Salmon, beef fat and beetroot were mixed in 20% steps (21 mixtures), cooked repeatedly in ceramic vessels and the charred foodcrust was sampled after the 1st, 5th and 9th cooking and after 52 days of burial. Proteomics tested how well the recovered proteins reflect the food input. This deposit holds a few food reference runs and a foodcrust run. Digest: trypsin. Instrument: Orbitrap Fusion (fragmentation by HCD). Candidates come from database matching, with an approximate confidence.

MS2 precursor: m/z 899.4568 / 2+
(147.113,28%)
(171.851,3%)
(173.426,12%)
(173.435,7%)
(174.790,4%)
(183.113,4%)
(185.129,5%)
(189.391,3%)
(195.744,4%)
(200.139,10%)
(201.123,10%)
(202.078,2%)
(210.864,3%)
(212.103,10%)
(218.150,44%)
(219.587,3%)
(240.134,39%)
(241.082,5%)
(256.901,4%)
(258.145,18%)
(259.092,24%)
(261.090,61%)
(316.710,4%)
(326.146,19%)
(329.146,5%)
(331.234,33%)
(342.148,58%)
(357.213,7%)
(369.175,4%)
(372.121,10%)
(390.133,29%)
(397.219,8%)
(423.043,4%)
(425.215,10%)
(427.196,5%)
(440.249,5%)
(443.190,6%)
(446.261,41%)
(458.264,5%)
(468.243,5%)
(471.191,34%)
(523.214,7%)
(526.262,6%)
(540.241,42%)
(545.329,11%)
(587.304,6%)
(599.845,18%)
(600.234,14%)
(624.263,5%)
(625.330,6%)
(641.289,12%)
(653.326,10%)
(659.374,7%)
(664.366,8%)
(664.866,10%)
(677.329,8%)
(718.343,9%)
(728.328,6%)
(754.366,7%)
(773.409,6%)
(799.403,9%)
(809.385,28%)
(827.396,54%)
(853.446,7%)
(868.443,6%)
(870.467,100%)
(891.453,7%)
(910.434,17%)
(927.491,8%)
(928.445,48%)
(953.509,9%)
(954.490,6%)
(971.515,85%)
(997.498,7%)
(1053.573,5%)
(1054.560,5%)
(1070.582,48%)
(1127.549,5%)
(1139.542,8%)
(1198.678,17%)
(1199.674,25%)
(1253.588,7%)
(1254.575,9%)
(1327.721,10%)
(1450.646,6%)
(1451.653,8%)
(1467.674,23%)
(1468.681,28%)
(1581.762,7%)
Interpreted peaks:
147.113	y1 +K
218.150	y2 +A
331.234	y3 +I
446.261	y4 +D
545.329	y5 +V
659.374	y6 +N
773.409	y7 +N
870.467	y8 +P
971.515	y9 +T
1070.582	y10 +V
1198.678	y11 +K
599.845	y11^2
1327.721	y12 +E
664.366	y12^2
342.148	b3 +[-17.0265]-QVM
471.191	b4 +E
600.234	b5 +E
728.328	b6 +K
827.396	b7 +V
928.445	b8 +T
1139.542	b10 +PN
1253.588	b11 +N
1467.674	b13 +VD
200.139	y2-18
201.123	y2-17
853.446	y8-17
953.509	y9-18
954.490	y9-17
809.385	b7-18
910.434	b8-18
1450.646	b13-17
183.113	a2
799.403	a7
185.129	internal-IA
212.103	internal-PN
240.134	internal-EK-18
241.082	internal-EE-18
258.145	internal-EK
259.092	internal-EE
261.090	internal-ME
326.146	internal-PNN
329.146	internal-NVD
357.213	internal-EKV
372.121	internal-MEE-18
390.133	internal-MEE
425.215	internal-PNNV
427.196	internal-TPNN
443.190	internal-NNVD
458.264	internal-EKVT
540.241	internal-PNNVD
653.326	internal-PNNVDI
664.866	y12^2 M+1
1451.653	b13-17 M+1
1468.681	b13 M+1
Candidate sequences: {"[-17.0265]-QVMEEKVTPNNVDIAK": "confident, 99%"}
PTMs: cyclisation to pyroglutamate on the N-terminus; Formula: C77H128N20O27S; Calculated monoisotopic mass: 1796.8979 Da; Precursor error: +0.7 ppm; Intensity explained: 84%; Bonds covered: 13 of 15; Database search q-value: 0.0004; Protein match: Proteasome subunit alpha type (BVRB_3g067650, A0A0J8E6N8); Residues: 202-217; Neutral mass: 1796.899 Da